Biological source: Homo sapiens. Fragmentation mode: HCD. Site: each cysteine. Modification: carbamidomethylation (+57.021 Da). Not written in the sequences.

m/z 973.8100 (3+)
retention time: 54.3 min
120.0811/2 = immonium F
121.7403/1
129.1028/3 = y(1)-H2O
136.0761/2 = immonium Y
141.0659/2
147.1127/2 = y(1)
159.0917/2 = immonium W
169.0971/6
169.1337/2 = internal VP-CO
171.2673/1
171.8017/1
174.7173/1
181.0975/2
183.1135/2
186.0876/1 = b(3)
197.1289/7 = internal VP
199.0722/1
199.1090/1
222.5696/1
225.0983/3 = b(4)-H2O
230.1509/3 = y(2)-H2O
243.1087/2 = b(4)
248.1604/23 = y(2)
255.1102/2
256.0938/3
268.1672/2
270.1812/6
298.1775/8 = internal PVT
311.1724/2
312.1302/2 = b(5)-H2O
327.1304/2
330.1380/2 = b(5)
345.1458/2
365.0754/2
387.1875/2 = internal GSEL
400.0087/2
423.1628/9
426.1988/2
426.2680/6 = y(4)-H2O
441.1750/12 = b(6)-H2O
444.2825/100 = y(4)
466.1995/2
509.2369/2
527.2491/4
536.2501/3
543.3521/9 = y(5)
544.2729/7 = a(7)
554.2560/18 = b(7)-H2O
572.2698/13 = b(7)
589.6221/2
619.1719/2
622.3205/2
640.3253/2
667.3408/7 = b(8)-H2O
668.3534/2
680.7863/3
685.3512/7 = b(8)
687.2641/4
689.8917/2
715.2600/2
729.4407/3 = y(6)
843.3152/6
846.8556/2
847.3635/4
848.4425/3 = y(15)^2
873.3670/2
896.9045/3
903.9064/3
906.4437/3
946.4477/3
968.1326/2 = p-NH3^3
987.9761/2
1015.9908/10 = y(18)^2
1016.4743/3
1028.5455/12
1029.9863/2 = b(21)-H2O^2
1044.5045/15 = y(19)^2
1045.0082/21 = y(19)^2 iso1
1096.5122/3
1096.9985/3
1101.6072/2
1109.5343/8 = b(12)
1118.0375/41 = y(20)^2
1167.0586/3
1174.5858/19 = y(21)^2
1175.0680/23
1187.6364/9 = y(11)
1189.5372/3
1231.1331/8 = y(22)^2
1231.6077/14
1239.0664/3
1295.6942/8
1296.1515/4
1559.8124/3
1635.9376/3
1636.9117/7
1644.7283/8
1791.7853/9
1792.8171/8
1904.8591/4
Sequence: GGAGSELIFGGYDHSHFSGSLNWVPVTK
Certainty: 99%
Molecular formula: C133H191N35O40; Mass error: +3.2 ppm; Explained intensity: 62%; Source protein: Cathepsin E (CTSE, P14091); Organism: Homo sapiens; Neutral mass: 2918.408 Da; Order not shown by the fragments: G1-A3, G11-Y12, H14-F17, S18-N22, P25-V26